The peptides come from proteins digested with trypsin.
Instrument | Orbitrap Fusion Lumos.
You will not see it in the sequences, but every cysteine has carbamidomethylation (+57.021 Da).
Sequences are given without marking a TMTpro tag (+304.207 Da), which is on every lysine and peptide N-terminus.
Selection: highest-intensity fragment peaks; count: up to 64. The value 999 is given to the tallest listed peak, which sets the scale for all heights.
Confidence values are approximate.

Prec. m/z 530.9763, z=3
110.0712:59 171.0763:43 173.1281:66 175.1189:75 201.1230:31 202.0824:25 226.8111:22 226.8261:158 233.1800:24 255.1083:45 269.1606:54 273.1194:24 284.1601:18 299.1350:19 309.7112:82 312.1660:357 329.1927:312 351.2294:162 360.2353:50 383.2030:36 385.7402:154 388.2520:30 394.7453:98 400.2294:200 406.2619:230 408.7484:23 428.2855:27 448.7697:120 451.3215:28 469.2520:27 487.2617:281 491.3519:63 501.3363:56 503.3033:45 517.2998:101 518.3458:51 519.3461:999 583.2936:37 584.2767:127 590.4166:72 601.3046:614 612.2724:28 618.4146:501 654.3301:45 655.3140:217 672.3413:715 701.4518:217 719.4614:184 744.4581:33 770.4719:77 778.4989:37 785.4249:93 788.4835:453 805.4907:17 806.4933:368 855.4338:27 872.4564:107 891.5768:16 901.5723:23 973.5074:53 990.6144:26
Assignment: TLVTSIANSAPGR
P(correct): 99%
Next best: none in contention
Chemical formula: C62[13C]7H120N18[15N]2O22; Matched intensity: 81%; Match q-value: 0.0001; Neutral mass: 1589.907 Da; Order taken from the database: P11-G12
Assignments:
110.0712 59 n/a
171.0763 43 n/a
173.1281 66 internal VT-CO
175.1189 75 y1+
201.1230 31 internal VT
202.0824 25 internal NS
226.8111 22 n/a
226.8261 158 n/a
233.1800 24 n/a
255.1083 45 internal ANS-H2O
269.1606 54 n/a
273.1194 24 internal ANS
284.1601 18 n/a
299.1350 19 n/a
309.7112 82 n/a
312.1660 357 y3-NH3+
329.1927 312 y3+
351.2294 162 n/a
360.2353 50 n/a
383.2030 36 y4-NH3+
385.7402 154 n/a
388.2520 30 n/a
394.7453 98 n/a
400.2294 200 y4+
406.2619 230 b1+
408.7484 23 n/a
428.2855 27 n/a
448.7697 120 n/a
451.3215 28 n/a
469.2520 27 y5-H2O+
487.2617 281 y5+
491.3519 63 a2+
501.3363 56 b2-H2O+
503.3033 45 n/a
517.2998 101 n/a
518.3458 51 n/a
519.3461 999 b2+
583.2936 37 y6-H2O+
584.2767 127 y6-NH3+
590.4166 72 a3+
601.3046 614 y6+
612.2724 28 n/a
618.4146 501 b3+
654.3301 45 y7-H2O+
655.3140 217 y7-NH3+
672.3413 715 y7+
701.4518 217 b4-H2O+
719.4614 184 b4+
744.4581 33 n/a
770.4719 77 n/a
778.4989 37 a5+
785.4249 93 y8+
788.4835 453 b5-H2O+
805.4907 17 n/a
806.4933 368 b5+
855.4338 27 y9-NH3+
872.4564 107 y9+
891.5768 16 n/a
901.5723 23 b6-H2O+
973.5074 53 y10+
990.6144 26 b7+